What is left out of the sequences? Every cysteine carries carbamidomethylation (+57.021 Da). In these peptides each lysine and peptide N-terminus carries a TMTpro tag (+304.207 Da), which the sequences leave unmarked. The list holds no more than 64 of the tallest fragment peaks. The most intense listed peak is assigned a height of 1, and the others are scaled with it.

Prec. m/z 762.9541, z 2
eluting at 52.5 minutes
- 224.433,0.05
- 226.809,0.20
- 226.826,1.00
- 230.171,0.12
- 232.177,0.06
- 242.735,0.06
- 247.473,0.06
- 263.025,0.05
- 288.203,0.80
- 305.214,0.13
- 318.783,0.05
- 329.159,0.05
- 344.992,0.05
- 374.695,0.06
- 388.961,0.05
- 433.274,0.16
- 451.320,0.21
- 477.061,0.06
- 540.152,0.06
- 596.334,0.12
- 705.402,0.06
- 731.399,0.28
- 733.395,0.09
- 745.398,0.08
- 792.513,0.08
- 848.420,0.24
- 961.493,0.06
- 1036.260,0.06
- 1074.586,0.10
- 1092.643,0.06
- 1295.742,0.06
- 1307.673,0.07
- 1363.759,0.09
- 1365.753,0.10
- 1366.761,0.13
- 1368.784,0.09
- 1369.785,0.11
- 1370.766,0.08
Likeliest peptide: QYHDLIK
Certainty: 0.99
PTMs: only the fixed ones
Formula: C58[13C]14H115N13[15N]4O18
Mass error: -1.4 ppm
Explained intensity: 25%
Bonds covered: 6 of 6
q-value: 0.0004
From protein: Thymidylate synthase (thyA, Q6MID2)
Position in protein: 3-9
Order not shown by the fragments: none
Ion assignments:
- 224.433,0.05 n/a
- 226.809,0.20 n/a
- 226.826,1.00 n/a
- 230.171,0.12 n/a
- 232.177,0.06 n/a
- 242.735,0.06 n/a
- 247.473,0.06 n/a
- 263.025,0.05 n/a
- 288.203,0.80 n/a
- 305.214,0.13 intact tag
- 318.783,0.05 n/a
- 329.159,0.05 n/a
- 344.992,0.05 n/a
- 374.695,0.06 n/a
- 388.961,0.05 n/a
- 433.274,0.16 b1
- 451.320,0.21 y1
- 477.061,0.06 n/a
- 540.152,0.06 n/a
- 596.334,0.12 b2
- 705.402,0.06 a3
- 731.399,0.28 n/a
- 733.395,0.09 b3
- 745.398,0.08 n/a
- 792.513,0.08 y4
- 848.420,0.24 b4
- 961.493,0.06 b5
- 1036.260,0.06 n/a
- 1074.586,0.10 b6
- 1092.643,0.06 y6
- 1295.742,0.06 n/a
- 1307.673,0.07 n/a
- 1363.759,0.09 n/a
- 1365.753,0.10 n/a
- 1366.761,0.13 n/a
- 1368.784,0.09 n/a
- 1369.785,0.11 n/a
- 1370.766,0.08 n/a

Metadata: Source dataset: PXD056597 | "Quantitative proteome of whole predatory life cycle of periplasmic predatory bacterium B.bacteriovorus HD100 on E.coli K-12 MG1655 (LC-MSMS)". Material from Bdellovibrio bacteriovorus HD100 was analysed. Digested with trypsin. Spectrometer: Orbitrap Fusion Lumos.